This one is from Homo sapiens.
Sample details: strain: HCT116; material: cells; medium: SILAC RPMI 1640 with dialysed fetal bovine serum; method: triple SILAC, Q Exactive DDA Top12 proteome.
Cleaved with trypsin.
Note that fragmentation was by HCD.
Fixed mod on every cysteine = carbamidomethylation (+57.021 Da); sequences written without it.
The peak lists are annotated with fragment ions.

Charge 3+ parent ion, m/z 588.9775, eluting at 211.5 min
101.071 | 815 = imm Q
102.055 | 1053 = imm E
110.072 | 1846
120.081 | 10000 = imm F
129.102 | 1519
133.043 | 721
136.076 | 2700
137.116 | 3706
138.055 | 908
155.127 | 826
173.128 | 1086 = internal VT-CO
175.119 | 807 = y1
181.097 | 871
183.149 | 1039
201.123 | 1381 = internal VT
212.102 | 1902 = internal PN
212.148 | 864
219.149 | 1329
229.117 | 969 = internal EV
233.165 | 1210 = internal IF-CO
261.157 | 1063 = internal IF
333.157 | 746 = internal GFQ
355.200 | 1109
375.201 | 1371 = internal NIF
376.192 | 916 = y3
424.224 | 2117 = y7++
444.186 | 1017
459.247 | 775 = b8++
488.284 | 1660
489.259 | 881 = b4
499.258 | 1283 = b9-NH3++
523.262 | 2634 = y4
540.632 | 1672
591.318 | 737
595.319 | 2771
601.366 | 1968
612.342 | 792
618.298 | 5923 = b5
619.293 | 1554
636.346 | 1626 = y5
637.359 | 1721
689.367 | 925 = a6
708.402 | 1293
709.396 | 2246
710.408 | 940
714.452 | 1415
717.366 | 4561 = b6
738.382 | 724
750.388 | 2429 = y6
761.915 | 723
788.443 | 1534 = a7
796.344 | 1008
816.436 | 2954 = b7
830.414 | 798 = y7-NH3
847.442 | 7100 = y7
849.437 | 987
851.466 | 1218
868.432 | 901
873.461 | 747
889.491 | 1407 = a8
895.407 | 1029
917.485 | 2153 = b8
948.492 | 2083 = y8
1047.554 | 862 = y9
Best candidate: RGFQEVVTPNIFNSR selected as M+1 (confidence 90%)
Molecular formula: C78H122N24O23 | Intensity explained: 59% | Bond coverage: 10 of 14 | From protein: Threonine--tRNA ligase 1, cytoplasmic (TARS1, P26639) | Protein's organism: Homo sapiens | Measured neutral mass: 1763.911 Da (M+1 peak)